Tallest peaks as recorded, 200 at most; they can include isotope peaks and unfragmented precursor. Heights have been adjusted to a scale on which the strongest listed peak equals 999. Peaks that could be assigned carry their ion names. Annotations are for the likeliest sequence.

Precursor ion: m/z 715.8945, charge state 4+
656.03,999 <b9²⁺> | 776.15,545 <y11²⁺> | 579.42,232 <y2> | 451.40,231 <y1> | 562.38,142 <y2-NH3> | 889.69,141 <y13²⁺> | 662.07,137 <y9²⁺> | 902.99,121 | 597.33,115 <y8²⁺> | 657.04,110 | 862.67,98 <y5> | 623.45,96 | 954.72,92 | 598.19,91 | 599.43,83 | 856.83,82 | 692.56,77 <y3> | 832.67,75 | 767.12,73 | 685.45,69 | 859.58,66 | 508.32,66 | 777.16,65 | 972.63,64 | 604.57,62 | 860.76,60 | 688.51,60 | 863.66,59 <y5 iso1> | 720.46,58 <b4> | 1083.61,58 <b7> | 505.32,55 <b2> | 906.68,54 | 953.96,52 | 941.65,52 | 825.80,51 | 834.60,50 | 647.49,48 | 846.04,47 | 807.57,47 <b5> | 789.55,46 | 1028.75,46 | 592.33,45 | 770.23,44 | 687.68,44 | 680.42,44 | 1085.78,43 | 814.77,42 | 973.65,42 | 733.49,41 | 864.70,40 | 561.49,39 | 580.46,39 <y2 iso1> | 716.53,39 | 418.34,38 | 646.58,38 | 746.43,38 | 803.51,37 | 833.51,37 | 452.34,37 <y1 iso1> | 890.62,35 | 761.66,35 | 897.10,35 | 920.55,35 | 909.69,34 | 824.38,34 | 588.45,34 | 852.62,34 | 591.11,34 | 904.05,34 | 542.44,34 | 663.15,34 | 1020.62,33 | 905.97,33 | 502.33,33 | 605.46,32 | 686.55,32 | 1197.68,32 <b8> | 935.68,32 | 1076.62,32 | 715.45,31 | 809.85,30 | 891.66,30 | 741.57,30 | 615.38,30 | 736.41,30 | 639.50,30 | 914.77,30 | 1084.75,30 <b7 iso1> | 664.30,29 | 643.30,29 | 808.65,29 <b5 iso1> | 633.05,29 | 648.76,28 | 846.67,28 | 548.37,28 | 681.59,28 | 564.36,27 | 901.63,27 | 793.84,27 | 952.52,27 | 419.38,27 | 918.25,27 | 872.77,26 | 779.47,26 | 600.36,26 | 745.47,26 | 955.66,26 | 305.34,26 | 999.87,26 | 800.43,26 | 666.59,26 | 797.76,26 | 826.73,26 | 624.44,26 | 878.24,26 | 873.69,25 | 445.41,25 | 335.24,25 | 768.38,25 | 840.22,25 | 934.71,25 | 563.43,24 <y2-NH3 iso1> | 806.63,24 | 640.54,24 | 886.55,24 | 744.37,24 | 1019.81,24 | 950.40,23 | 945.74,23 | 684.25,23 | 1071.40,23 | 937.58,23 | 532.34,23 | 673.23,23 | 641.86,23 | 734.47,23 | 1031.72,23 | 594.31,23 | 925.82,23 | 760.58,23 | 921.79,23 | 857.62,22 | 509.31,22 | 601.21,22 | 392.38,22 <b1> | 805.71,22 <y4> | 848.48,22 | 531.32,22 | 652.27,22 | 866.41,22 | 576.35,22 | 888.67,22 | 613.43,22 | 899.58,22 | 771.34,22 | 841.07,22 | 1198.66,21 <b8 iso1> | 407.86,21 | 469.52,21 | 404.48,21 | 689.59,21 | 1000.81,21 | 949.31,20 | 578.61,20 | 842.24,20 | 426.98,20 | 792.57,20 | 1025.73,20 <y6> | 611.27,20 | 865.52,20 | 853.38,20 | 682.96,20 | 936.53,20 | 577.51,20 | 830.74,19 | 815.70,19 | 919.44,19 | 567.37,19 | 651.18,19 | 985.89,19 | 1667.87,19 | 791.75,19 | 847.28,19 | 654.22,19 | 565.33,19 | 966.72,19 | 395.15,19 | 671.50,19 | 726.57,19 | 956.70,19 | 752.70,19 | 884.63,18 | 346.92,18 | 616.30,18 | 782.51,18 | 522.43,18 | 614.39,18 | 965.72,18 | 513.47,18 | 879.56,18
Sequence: [iTRAQ8plex]-SLSQSFENLLDEPAYGLIQK[iTRAQ8plex]
Assignment confidence: very high, 99%
Alternatives: none
PTMs: an iTRAQ 8-plex tag on the N-terminus and an iTRAQ 8-plex tag on K20
Elemental formula: C115[13C]14H206N30[15N]2O40
Precursor error: +0.3 ppm
Intensity explained: 36%
Cleavages seen: 15 of 19
Protein match: TBC1 domain family member 15 (Tbc1d15, A6IGK4)
Order not shown by the fragments: S3-Q4, F6-E7, L10-D11, P13-A14

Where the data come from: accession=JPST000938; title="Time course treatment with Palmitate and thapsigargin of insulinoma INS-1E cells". Source species: Rattus rattus. Conditions of this sample: material: INS-1E insulinoma cells; strain: INS-1E. Cleavage enzyme: trypsin. Measured on LTQ Orbitrap Velos (CID). Fragment m/z values are accurate only to about 0.5.